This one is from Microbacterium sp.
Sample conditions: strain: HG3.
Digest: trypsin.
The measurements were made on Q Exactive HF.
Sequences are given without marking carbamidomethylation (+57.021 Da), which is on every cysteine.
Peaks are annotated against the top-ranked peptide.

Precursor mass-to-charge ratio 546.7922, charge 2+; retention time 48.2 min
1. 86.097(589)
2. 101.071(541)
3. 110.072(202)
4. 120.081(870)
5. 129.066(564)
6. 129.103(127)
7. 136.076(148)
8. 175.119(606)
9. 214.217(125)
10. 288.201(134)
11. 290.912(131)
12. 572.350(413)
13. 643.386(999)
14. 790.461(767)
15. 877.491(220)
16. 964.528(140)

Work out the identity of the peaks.
| m/z | ion |
|---|---|
| 643.39 | y6 |
| 120.08 | F immonium |
| 790.46 | y7 |
| 175.12 | y1 |
| 86.10 | L/I immonium |
| 129.07 | b2 |
| 101.07 | a2 |
| 572.35 | y5 |
| 877.49 | y8 |
| 964.53 | y9 |
| 288.20 | y2 |

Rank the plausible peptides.
GASSFANAVLR
Confidence: high
Also possible: none found

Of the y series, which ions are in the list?
y1, y2, y5, y6, y7, y8 and y9.

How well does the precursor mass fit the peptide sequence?
The calculated m/z equals 546.7935; accordingly, the error equals -2.3 ppm.

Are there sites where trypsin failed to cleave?
No missed cleavages.